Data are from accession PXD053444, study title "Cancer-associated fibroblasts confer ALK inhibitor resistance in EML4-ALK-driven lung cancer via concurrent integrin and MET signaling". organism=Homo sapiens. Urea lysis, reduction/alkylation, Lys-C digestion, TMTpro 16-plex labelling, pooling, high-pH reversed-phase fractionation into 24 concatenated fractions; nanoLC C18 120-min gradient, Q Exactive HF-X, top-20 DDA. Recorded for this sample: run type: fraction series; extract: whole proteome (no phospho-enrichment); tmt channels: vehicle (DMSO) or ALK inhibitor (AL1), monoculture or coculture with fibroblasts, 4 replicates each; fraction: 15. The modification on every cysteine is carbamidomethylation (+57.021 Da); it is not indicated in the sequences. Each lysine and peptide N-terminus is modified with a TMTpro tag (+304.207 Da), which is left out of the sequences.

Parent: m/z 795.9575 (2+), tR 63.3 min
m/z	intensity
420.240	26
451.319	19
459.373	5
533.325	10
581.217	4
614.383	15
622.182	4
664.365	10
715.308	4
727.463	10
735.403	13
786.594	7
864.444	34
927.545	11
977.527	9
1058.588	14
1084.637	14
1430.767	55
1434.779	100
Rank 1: DIMAEIYK 99%
Molecular formula: C60[13C]14H121N11[15N]4O20S
Monoisotopic mass: 1589.8984 Da
Error: +1.3 ppm
Explained intensity: 47%
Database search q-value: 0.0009
Protein: Cathepsin B (CTSB, P07858)
Residues: 238-245
Observed mass: 1589.900 Da
Peaks accounted for: 864.444 [b5] | 420.240 [b1] | 451.319 [y1] | 614.383 [y2] | 1058.588 [y6] | 735.403 [b4] | 927.545 [y5] | 533.325 [b2] | 727.463 [y3] | 664.365 [b3] | 977.527 [b6]